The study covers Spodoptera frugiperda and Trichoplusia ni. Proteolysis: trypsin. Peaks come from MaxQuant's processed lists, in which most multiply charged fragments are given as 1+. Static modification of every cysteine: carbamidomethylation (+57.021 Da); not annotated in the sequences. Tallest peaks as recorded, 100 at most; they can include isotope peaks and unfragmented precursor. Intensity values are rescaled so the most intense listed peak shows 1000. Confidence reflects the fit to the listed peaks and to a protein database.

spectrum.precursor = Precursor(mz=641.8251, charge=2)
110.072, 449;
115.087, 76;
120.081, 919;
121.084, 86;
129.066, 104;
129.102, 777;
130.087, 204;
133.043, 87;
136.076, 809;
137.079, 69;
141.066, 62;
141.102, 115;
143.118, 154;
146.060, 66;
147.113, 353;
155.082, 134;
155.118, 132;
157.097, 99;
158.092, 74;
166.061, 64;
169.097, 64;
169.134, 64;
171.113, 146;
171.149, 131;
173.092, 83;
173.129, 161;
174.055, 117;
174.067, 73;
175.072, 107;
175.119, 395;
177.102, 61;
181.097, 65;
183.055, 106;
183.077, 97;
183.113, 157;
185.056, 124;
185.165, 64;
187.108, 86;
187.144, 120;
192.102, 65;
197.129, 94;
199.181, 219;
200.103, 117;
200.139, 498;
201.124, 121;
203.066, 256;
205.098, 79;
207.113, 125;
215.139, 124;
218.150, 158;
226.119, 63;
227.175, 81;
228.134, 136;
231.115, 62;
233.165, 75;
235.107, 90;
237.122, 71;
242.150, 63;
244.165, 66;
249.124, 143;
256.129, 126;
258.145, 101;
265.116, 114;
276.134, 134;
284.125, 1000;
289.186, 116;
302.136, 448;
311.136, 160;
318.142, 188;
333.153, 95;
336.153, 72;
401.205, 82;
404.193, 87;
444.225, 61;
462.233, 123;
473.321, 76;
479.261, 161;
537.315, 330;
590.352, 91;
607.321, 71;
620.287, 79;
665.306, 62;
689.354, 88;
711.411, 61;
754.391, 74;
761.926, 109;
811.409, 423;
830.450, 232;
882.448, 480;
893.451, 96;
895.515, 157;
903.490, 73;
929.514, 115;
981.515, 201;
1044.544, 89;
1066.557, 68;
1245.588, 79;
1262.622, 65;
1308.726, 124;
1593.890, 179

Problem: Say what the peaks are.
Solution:
- y1, 147.113
- y2, 218.150
- y3, 289.186
- y4, 479.261
- y5, 607.321
- y6, 754.391
- y7, 811.409
- y8, 882.448
- y9, 981.515
- b2, 203.066
- b3, 302.136
- b4, 401.205
- y1-H2O, 129.102
- y1-NH3, 130.087
- y2-H2O, 200.139
- y2-NH3, 201.124
- y4-NH3, 462.233
- b2-H2O, 185.056
- b3-H2O, 284.125
- a2, 175.072
- int VAG, 228.134
- int AGF, 276.134
- int GFQ, 333.153
- int AGFQ, 404.193
- F immonium, 120.081
- F immonium isotope, 121.084

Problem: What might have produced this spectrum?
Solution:
* DSVVAGFQW[+3.9949]AAK, fairly confident

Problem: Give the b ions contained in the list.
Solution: b2, b3 and b4.

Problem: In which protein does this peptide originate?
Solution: Translation elongation factor 2 (LOC118265757, A0A9R0CZA2, Spodoptera frugiperda), residues 663 to 674; it is shared, with other genes numbering 3.

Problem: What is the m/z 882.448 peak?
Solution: The peak at m/z 882.448 comes from y8, that is, the last 8 residues (AGFQWAAK), charge 1+.

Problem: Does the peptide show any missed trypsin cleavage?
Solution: No missed sites.